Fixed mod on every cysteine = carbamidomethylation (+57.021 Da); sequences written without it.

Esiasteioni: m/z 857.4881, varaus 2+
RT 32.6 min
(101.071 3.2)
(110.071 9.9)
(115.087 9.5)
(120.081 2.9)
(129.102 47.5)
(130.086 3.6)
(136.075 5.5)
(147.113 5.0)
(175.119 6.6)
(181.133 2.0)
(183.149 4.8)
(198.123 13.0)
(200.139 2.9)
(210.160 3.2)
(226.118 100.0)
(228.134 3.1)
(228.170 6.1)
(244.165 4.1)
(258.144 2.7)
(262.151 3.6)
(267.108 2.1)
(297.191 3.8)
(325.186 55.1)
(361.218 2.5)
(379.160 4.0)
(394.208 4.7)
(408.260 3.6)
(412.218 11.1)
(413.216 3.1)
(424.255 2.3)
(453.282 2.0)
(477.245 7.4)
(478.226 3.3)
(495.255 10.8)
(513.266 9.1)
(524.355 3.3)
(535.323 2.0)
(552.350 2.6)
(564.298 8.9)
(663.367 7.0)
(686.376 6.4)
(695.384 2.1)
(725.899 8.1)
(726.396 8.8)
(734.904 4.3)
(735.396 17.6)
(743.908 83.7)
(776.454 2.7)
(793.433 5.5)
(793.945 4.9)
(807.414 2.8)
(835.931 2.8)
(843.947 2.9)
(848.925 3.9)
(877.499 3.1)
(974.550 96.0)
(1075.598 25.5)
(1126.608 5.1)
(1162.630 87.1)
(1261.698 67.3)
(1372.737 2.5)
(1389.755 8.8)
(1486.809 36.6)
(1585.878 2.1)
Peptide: QVPKVM[Oxidation]EVLLAESVR
Reliability: 90%
Modified residues: oxidation on M6 | Formula: C75H132N20O23S | Calculated mass: 1712.9495 Da | Error: +7.1 ppm | Share of listed intensity explained: 47% | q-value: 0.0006 | Protein: Dihydrofolate synthase/folylpolyglutamate synthase (folC, I6Y0R5) | Neutral mass: 1712.962 Da | Residues whose order the peaks leave open: M6-E12, S13-V14
Peaks accounted for:
| m/z | ion |
|---|---|
| 175.119 | y1 |
| 361.218 | y3 |
| 1162.630 | y10 |
| 1261.698 | y11 |
| 1389.755 | y12 |
| 695.384 | y12++ |
| 1486.809 | y13 |
| 743.908 | y13++ |
| 1585.878 | y14 |
| 228.134 | b2 |
| 325.186 | b3 |
| 453.282 | b4 |
| 552.350 | b5 |
| 1372.737 | y12-NH3 |
| 686.376 | y12-H2O++ |
| 734.904 | y13-H2O++ |
| 735.396 | y13-NH3++ |
| 535.323 | b5-NH3 |
| 101.071 | a1 |
| 200.139 | a2 |
| 297.191 | a3 |
| 524.355 | a5 |
| 228.170 | int KV |

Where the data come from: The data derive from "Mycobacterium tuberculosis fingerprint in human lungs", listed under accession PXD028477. The study's record names Homo sapiens and Mycobacterium tuberculosis H37Rv. The sample: material: exhaled breath condensate; extract: total protein, trypsin digest. Digestion of the proteins employed trypsin. Data acquired on Q Exactive HF-X.